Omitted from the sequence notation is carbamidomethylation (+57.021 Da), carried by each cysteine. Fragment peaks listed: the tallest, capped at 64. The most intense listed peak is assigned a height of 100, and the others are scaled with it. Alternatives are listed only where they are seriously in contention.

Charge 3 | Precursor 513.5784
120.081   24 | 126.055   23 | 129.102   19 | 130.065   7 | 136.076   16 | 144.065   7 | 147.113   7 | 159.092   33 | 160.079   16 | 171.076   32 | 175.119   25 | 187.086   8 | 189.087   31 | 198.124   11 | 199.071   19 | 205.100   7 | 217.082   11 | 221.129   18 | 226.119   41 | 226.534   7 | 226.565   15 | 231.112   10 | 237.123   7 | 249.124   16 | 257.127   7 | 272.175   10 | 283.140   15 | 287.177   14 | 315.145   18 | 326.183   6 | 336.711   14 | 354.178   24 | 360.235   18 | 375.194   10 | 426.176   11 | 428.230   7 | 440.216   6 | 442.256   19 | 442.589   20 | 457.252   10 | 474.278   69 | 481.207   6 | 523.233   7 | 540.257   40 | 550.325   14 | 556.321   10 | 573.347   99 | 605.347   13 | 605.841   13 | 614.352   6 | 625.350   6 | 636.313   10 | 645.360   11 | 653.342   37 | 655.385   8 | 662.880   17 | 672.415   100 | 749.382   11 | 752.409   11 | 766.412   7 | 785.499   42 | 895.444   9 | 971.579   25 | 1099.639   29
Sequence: MTFTYEYDKVNK [90%]
Modified residues: none
Explained intensity: 9%
Backbone bonds with an ion: 4 of 11
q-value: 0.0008
Order taken from the database: M1-T4, Y7-N11
Peak identities: 120.081 -> imm F | 129.102 -> y1-H2O | 136.076 -> imm Y | 749.382 -> y6-NH3 | 375.194 -> y6-NH3²⁺ | 895.444 -> y7 | 205.100 -> a2 | 766.412 -> y6 | 147.113 -> y1 | 481.207 -> b4

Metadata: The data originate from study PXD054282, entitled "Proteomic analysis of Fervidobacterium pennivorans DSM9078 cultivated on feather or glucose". Organism(s): Fervidobacterium pennivorans DSM 9078. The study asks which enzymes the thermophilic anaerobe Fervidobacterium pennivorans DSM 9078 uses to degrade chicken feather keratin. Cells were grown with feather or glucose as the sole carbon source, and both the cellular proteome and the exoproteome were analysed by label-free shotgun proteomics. Conditions of this sample: strain: DSM 9078; genome: CP003260. Proteolysis was carried out with trypsin. The instrument was Orbitrap Exploris 480.